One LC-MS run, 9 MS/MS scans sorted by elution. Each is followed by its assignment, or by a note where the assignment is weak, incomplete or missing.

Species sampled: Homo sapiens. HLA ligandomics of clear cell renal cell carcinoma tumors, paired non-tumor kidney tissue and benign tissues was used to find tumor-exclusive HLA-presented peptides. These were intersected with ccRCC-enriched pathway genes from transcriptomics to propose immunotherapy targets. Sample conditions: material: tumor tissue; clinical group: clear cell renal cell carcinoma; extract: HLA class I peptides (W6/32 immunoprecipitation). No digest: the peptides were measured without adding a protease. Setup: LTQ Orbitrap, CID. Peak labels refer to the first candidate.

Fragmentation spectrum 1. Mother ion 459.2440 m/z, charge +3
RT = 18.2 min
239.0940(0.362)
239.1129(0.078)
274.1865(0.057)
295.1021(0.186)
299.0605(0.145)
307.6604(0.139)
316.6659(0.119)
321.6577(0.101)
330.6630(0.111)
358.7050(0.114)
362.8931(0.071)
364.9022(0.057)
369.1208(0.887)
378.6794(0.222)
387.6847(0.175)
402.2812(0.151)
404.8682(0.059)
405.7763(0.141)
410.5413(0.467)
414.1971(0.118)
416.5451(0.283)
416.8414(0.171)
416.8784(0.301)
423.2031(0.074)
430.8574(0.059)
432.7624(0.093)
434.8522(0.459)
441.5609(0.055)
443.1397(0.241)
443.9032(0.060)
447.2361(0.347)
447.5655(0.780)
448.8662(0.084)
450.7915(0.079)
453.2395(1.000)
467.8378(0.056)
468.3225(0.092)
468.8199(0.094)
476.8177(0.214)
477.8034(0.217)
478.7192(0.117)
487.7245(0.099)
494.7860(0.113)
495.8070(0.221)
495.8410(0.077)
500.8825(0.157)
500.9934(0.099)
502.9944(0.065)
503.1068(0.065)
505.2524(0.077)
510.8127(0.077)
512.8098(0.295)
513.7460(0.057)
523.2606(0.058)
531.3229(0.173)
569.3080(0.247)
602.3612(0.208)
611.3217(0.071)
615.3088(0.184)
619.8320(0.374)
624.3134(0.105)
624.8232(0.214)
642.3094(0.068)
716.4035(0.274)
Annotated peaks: 402.2812 = y3+ +VRK, 531.3229 = y4+ +E, 602.3612 = y5+ +A, 716.4035 = y6+ +N, 358.7050 = y6++, 569.3080 = y10++, 619.8320 = y11++ +T, 239.1129 = b2+ +HT, 523.2606 = b5+ +ING, 330.6630 = b6++ +H, 387.6847 = b7++ +N, 423.2031 = b8++ +A, 487.7245 = b9++ +E, 615.3088 = b11++ +VR, 447.2361 = y8-NH3++, 611.3217 = y11-NH3++, 505.2524 = b5-H2O+, 642.3094 = b6-H2O+, 321.6577 = b6-H2O++, 378.6794 = b7-H2O++, 414.1971 = b8-H2O++, 478.7192 = b9-H2O++, 453.2395 = precursor-H2O+++
Ranked matches:
#1 HTINGHNAEVRK	99%
Modified residues: none
Organism: Homo sapiens
Stretches of unproven order: I3-G5, V10-R11

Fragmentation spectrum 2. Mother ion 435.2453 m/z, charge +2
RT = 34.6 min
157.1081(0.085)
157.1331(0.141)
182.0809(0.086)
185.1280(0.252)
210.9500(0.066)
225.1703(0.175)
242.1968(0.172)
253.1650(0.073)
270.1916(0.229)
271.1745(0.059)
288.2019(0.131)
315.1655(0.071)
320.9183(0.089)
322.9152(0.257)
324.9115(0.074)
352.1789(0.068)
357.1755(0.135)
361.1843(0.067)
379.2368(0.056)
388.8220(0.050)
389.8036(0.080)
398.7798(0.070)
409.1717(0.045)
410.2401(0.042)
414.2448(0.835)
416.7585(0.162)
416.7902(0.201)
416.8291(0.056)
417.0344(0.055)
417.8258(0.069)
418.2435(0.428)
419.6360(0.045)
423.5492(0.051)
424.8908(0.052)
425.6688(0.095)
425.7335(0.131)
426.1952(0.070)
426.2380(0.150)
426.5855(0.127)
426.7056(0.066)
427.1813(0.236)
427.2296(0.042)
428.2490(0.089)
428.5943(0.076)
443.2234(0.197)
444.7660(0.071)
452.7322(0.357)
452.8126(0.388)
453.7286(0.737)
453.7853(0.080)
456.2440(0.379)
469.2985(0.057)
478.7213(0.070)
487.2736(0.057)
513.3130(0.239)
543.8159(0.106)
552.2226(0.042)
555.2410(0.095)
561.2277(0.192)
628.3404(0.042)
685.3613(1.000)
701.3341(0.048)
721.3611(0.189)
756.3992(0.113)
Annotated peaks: 414.2448 = y4+, 513.3130 = y5+ +V, 628.3404 = y6+ +D, 685.3613 = y7+ +G, 756.3992 = y8+ +A, 185.1280 = b2+ +LA, 357.1755 = b4+ +GD, 456.2440 = b5+ +V, 157.1081 = y1-H2O+, 157.1331 = a2+, 428.2490 = a5+, 426.2380 = precursor-H2O++
Ranked matches:
#1 LAGDVPAAR	98%
Modified residues: none
Organism: Homo sapiens
Stretches of unproven order: P6-R9
Likely interfering peptide: SVQGAGTSY (2+, m/z 435.20): 182.0809 = y1+, 315.1655 = b3+, 427.1813 = y4+, 443.2234 = b5+, 555.2410 = y6+

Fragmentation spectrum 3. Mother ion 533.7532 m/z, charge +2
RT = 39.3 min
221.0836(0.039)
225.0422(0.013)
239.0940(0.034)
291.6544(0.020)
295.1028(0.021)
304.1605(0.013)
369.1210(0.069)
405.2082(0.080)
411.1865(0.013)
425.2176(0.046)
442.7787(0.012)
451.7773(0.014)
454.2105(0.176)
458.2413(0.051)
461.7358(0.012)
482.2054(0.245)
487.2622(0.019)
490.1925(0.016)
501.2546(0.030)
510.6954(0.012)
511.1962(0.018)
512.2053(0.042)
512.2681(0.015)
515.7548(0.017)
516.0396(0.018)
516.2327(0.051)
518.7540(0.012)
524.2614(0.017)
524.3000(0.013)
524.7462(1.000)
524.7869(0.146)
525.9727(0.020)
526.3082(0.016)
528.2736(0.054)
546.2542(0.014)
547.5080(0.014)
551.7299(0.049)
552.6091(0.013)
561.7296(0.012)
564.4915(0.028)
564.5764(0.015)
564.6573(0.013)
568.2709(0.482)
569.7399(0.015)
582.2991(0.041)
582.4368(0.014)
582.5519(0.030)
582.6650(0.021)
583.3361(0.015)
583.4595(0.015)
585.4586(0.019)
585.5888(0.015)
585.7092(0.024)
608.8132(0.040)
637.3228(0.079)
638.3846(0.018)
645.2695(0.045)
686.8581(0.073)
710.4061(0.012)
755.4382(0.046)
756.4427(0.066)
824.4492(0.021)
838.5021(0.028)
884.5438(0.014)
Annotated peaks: 304.1605 = y2+ +ER, 405.2082 = y3+ +T, 568.2709 = y4+ +Y, 369.1210 = b4-NH3+, 482.2054 = b5-NH3+, 645.2695 = b6-NH3+, 524.7462 = precursor-H2O++
Ranked matches:
#1 QPCGIYTER	85%
Modified residues: none
Organism: Homo sapiens
Stretches of unproven order: Q1-I5, E8-R9

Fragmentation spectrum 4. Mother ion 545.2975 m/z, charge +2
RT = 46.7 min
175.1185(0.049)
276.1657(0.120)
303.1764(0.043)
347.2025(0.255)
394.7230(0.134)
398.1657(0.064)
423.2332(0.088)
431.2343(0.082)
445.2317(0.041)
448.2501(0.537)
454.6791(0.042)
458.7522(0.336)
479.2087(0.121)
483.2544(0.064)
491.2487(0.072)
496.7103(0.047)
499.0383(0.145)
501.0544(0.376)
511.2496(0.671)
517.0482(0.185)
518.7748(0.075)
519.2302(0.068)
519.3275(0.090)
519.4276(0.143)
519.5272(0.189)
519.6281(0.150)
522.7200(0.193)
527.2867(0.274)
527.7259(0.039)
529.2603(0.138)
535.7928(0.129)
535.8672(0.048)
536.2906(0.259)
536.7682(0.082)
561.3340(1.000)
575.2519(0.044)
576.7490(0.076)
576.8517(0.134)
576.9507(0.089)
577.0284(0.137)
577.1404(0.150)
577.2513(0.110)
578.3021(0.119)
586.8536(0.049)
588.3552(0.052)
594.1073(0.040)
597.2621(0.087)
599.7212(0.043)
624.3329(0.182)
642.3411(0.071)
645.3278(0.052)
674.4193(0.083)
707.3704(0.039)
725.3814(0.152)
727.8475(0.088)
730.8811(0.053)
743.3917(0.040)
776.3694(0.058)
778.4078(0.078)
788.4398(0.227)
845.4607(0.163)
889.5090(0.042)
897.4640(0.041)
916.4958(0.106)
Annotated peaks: 175.1185 = y1+ +R, 276.1657 = y2+ +T, 347.2025 = y3+ +A, 448.2501 = y4+ +T, 561.3340 = y5+ +L, 674.4193 = y6+ +I, 889.5090 = y8+ +TN, 529.2603 = b5+, 642.3411 = b6+ +L, 743.3917 = b7+ +T, 398.1657 = b4-H2O+, 511.2496 = b5-H2O+, 624.3329 = b6-H2O+, 725.3814 = b7-H2O+, 897.4640 = b9-H2O+, 536.2906 = precursor-H2O++
Ranked matches:
#1 EATNILTATR	99%
Modified residues: none
Organism: Homo sapiens
Stretches of unproven order: E1-A2, T3-N4
Likely interfering peptide: TAAGPLFQQR (2+, m/z 544.80): 303.1764 = y2+, 431.2343 = y3+, 578.3021 = y4+, 788.4398 = y6+, 845.4607 = y7+, 916.4958 = y8+

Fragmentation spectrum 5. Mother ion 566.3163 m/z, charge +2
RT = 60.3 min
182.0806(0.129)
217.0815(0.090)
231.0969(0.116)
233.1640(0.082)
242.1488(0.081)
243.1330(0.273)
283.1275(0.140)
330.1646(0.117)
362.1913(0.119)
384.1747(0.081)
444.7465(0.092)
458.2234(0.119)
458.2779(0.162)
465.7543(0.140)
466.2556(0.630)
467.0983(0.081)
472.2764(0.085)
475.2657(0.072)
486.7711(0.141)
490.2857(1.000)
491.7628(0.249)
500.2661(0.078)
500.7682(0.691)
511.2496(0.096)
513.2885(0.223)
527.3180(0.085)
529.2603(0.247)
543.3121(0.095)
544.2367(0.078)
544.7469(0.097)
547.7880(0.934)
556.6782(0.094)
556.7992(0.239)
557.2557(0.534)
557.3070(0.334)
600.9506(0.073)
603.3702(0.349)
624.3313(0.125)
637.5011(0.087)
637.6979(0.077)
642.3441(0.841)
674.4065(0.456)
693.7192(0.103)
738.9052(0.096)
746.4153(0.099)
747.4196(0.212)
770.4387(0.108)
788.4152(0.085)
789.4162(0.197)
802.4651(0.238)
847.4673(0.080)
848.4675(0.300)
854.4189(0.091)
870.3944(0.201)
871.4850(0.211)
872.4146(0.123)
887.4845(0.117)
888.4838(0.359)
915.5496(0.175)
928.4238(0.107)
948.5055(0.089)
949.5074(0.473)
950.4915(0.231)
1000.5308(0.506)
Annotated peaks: 362.1913 = y3+ +TEL, 490.2857 = y4+ +K, 603.3702 = y5+ +I, 674.4065 = y6+ +A, 802.4651 = y7+ +Q, 915.5496 = y8+ +L, 458.2779 = y8++, 217.0815 = b2+ +SE, 330.1646 = b3+ +L, 458.2234 = b4+ +Q, 529.2603 = b5+ +A, 642.3441 = b6+ +I, 770.4387 = b7+ +K, 871.4850 = b8+ +T, 1000.5308 = b9+ +E, 500.7682 = b9++, 243.1330 = y2-H2O+, 472.2764 = y4-H2O+, 511.2496 = b5-H2O+, 624.3313 = b6-H2O+, 491.7628 = b9-H2O++, 557.3070 = precursor-H2O++, 231.0969 = int TE, 242.1488 = int LQ
Ranked matches:
#1 SELQAIKTEL	99%
Modified residues: none
Organism: Homo sapiens
Stretches of unproven order: S1-E2

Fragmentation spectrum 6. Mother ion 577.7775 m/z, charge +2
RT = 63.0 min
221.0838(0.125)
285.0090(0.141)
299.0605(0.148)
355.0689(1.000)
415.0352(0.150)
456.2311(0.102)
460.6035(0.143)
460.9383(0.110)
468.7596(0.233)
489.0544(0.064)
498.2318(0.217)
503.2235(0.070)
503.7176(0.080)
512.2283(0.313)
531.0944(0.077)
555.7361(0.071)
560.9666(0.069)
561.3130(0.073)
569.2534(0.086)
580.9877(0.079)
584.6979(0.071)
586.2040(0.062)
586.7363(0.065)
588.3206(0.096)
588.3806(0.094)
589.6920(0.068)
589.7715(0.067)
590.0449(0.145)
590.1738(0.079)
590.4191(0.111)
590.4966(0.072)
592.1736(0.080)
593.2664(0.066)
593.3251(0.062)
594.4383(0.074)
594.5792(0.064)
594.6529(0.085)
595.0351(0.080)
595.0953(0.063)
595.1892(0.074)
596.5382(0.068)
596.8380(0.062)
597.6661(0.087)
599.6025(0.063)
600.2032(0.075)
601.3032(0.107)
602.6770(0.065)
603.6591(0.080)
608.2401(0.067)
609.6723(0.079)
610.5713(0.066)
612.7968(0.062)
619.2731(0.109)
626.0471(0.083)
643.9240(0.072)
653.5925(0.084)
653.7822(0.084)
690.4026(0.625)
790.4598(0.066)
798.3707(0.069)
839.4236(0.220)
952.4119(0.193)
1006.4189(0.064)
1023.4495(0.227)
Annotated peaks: 839.4236 = y8+, 952.4119 = b8+, 1023.4495 = b9+ +A, 512.2283 = b9++, 503.2235 = b9-H2O++, 569.2534 = precursor-NH3++
Ranked matches:
#1 WEEAAHDLAL	90%
Modified residues: none
Stretches of unproven order: W1-E2, E3-L8

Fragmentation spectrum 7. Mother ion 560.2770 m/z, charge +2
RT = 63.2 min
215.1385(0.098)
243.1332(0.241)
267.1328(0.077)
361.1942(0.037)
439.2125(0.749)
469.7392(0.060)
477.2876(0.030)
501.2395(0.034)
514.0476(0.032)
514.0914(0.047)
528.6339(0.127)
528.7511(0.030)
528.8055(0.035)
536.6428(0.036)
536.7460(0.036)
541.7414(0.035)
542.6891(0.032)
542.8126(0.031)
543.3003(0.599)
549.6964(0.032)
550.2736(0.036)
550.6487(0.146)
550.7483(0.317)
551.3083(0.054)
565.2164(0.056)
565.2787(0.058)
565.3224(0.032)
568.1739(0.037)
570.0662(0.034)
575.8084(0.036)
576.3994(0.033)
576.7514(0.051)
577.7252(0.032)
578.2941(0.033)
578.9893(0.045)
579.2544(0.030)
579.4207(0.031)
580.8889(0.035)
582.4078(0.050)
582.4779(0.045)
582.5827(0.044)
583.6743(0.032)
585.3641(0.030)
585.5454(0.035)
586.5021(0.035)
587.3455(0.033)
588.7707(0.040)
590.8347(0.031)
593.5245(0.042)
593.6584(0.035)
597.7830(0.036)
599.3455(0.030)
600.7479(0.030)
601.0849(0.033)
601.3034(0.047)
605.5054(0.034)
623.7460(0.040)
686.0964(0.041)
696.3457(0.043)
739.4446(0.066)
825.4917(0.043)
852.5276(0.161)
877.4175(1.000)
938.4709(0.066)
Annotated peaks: 877.4175 = y7+, 439.2125 = y7++, 243.1332 = b2+ +IE, 938.4709 = b8+, 469.7392 = b8++, 501.2395 = y4-H2O+, 215.1385 = a2+, 696.3457 = int PNFHSL
Ranked matches:
#1 IEPNFHSLY	80%

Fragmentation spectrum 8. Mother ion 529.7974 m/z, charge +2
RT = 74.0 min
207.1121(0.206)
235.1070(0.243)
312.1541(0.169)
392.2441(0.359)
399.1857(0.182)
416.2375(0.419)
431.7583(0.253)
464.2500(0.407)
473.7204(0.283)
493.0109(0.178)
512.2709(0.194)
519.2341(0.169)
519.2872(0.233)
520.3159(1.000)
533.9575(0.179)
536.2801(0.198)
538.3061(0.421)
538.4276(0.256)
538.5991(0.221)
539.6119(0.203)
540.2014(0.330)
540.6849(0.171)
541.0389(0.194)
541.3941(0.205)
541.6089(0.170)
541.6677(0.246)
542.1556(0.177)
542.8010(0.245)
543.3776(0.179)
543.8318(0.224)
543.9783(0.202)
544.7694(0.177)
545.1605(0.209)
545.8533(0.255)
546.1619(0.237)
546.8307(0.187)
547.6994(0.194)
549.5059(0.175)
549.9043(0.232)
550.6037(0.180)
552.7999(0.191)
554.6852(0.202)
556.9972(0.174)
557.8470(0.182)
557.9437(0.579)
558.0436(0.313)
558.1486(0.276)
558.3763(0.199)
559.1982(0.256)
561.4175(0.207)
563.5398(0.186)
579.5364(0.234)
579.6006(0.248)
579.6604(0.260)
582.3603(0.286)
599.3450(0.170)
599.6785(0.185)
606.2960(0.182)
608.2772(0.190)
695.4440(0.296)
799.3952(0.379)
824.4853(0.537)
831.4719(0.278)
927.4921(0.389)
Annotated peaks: 582.3603 = y5+, 695.4440 = y6+ +I, 824.4853 = y7+ +E, 235.1070 = b2+ +YA, 927.4921 = b8+, 464.2500 = b8++, 207.1121 = a2+
Ranked matches:
#1 YAEIVHLTL	90%
Modified residues: none
Organism: Homo sapiens
Stretches of unproven order: Y1-A2, V5-T8

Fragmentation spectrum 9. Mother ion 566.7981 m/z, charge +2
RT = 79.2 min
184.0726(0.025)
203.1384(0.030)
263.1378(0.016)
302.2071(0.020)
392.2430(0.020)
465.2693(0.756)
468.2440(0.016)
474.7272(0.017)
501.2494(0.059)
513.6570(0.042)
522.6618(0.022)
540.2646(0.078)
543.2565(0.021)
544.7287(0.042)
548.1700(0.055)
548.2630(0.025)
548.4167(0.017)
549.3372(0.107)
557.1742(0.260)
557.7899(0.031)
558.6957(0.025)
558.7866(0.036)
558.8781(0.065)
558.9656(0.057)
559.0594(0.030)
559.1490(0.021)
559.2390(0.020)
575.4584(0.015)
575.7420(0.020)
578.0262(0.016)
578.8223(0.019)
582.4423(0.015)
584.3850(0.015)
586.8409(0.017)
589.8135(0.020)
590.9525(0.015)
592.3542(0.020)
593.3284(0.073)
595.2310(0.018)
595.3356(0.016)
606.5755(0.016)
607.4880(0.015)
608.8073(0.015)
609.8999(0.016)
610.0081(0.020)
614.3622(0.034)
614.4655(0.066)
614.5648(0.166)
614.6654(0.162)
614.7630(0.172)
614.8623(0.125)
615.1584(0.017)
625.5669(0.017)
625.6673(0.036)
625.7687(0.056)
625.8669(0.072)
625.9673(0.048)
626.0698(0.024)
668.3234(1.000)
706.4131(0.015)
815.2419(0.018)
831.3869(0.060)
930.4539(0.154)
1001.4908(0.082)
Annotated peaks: 203.1384 = y2+ +AL, 302.2071 = y3+ +V, 465.2693 = y4+ +Y, 593.3284 = y5+ +Q, 706.4131 = y6+ +L, 540.2646 = b5+, 668.3234 = b6+ +Q, 831.3869 = b7+ +Y, 930.4539 = b8+ +V, 1001.4908 = b9+ +A, 557.7899 = precursor-H2O++, 263.1378 = int YV, 468.2440 = int PELQ
Ranked matches:
#1 AEPELQYVAL	99%
Modified residues: none
Organism: Homo sapiens
Stretches of unproven order: A1-E4